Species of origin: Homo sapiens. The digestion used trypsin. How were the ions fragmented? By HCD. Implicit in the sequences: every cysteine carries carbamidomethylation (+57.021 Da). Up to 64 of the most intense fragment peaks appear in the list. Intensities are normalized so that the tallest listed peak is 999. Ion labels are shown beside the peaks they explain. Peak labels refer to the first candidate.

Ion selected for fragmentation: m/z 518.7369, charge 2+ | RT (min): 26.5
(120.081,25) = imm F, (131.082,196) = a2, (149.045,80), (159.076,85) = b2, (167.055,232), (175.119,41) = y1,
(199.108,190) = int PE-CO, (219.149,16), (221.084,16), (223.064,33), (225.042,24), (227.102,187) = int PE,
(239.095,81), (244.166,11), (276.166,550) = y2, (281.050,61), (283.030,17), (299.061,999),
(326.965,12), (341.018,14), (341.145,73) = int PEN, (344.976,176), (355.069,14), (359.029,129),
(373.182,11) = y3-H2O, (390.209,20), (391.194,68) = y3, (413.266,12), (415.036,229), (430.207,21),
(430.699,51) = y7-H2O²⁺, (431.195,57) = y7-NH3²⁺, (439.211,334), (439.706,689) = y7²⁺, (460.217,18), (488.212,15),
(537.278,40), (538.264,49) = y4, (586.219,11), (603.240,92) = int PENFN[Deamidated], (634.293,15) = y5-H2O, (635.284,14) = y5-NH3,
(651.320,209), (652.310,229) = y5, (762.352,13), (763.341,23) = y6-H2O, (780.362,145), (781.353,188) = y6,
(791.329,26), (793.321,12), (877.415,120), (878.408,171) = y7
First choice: SAPENFN[Deamidated]TR
ID confidence: 90%
Not ruled out: SAPEN[Deamidated]FNTR 5%
Modifications: deamidation on N7
Molecular formula: C43H65N13O17
Theoretical neutral mass: 1035.4621 Da
Mass error: -2.8 ppm
Backbone bonds with an ion: 7 of 8
Measured neutral mass: 1035.459 Da
Residues the ladder does not order: S1-A2